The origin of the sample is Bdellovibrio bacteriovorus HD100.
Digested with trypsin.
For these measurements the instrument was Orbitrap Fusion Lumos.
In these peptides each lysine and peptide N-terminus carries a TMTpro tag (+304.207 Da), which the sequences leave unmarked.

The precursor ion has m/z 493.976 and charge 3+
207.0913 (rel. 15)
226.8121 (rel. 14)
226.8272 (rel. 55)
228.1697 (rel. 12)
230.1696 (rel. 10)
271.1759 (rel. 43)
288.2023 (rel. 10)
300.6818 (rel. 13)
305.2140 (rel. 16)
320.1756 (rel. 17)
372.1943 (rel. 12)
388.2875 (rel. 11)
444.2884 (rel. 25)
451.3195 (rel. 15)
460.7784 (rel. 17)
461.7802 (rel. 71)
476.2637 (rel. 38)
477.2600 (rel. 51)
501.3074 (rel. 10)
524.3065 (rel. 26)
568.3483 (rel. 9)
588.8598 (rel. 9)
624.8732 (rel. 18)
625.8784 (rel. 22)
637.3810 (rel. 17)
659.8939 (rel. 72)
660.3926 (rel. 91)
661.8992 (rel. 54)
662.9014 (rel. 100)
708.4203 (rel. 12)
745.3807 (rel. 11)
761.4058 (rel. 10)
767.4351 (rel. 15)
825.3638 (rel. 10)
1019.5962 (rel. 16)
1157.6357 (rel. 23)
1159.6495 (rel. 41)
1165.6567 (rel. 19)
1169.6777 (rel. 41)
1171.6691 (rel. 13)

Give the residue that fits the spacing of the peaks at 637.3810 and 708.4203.
The residue mass of alanine (A) is 71.0371, which matches the gap of 71.0393.

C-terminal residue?
It is lysine (K).

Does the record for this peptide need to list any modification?
No, nothing to report.

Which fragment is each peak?
451.32 = y1+, 637.38 = y3+, 708.42 = y4+, 461.78 = y6++, 1019.60 = y7+, 271.18 = b2-NH3++, 305.21 = intact tag

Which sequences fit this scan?
RPLTAGEK
Est. probability: 99%

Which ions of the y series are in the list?
y1, y3, y4, y6 and y7.

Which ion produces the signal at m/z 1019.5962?
For m/z 1019.5962, the assignment is y7+: the last 7 residues (PLTAGEK), charge 1+.